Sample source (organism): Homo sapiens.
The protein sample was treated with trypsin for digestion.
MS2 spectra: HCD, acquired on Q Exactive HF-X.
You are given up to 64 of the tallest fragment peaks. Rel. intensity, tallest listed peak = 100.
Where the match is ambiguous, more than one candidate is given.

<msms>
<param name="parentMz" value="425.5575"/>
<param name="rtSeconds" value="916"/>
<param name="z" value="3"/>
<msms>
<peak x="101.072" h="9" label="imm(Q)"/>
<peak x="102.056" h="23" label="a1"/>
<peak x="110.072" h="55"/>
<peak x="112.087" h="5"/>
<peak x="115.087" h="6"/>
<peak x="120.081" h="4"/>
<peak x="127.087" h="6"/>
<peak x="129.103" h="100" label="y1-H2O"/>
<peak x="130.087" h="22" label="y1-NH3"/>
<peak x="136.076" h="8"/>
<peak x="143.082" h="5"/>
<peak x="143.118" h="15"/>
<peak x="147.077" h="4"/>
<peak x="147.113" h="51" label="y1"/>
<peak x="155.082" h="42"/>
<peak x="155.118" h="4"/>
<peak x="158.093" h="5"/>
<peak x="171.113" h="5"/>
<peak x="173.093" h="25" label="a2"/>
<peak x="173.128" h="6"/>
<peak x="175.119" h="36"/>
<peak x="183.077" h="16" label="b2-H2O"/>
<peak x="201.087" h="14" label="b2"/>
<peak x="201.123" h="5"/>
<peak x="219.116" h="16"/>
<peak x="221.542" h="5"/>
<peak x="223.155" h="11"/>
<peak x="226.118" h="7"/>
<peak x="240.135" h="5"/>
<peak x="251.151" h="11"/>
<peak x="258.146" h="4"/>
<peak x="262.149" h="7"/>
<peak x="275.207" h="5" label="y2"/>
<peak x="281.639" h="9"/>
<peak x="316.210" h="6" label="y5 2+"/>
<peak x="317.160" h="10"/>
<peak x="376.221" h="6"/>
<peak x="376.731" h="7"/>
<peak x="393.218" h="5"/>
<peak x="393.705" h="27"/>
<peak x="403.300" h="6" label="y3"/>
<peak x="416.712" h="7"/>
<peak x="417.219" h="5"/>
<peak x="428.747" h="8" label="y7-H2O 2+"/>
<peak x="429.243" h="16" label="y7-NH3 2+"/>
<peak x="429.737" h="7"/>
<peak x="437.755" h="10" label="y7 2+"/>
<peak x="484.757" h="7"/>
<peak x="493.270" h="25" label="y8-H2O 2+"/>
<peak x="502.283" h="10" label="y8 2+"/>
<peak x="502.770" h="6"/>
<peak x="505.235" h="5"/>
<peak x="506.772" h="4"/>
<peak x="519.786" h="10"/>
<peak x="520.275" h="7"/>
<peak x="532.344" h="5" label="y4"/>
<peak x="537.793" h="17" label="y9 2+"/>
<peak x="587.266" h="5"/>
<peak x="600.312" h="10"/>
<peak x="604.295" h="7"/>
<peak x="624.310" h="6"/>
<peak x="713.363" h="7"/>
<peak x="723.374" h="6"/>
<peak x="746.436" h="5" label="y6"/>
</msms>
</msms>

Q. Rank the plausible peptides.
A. EAAEQDVEKKK - firm, 99%